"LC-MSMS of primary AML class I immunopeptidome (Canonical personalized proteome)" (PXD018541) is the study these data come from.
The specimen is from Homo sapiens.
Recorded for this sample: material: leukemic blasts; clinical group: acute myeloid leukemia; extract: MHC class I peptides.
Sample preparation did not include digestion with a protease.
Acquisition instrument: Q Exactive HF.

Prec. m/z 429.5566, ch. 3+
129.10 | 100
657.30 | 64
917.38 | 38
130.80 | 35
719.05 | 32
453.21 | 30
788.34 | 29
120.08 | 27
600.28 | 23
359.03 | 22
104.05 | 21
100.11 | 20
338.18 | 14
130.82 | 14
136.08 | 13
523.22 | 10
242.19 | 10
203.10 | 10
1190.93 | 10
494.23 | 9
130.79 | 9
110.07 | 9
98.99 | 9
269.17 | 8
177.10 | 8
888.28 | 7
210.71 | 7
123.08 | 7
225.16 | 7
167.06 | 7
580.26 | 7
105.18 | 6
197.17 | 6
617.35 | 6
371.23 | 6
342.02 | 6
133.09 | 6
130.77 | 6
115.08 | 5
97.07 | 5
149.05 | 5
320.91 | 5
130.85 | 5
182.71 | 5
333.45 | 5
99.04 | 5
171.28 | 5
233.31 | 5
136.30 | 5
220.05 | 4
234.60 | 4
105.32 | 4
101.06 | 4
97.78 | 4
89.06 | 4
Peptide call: KLKEMGFDRY
Confidence in the match: 99%
Alternative assignments: -
Modifications: none
Formula: C58H91N15O16S
Precursor mass error: -0.7 ppm
Share of listed intensity explained: 38%
Cleavages seen: 7 of 9
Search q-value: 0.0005
Measured neutral mass: 1285.648 Da
Order not shown by the fragments: K1-L2, R9-Y10
Assigned peaks: y2 338.18, y3 453.21, y4 600.28, y5 657.30, y6 788.34, y7 917.38, b2 242.19, b2-17 225.16, int. LKE 371.23, imm. M 104.05, imm. F 120.08, imm. Y 136.08